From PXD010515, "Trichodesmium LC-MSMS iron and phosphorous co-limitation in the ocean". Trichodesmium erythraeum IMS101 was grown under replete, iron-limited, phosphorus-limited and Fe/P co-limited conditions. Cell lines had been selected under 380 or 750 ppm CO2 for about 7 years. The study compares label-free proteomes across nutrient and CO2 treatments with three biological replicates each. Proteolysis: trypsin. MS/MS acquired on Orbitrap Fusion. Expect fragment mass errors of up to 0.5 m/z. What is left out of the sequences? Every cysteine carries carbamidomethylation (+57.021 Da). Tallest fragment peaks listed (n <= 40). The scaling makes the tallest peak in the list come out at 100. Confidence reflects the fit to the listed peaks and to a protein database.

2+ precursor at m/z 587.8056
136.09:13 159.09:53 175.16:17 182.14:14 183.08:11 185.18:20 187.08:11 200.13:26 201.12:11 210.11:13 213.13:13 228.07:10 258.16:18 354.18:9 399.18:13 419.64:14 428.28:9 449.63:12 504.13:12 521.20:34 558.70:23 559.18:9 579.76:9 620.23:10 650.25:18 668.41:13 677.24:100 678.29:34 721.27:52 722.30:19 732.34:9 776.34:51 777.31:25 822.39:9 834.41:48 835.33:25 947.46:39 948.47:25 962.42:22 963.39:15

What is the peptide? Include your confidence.
QVILAECWR, very strong

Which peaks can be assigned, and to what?
159.09 is immonium W, 721.27 is y5, 834.41 is y6, 947.46 is y7, 521.20 is y3, 200.13 is a2, 835.33 is y6 13C, 948.47 is y7 13C, 722.30 is y5 13C, 650.25 is y4, 175.16 is y1, 210.11 is b2-H2O, 504.13 is y3-NH3, 228.07 is b2

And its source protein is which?
Methyltransferase type 11 (Tery_4441, Q10WE6), residues 219 to 227.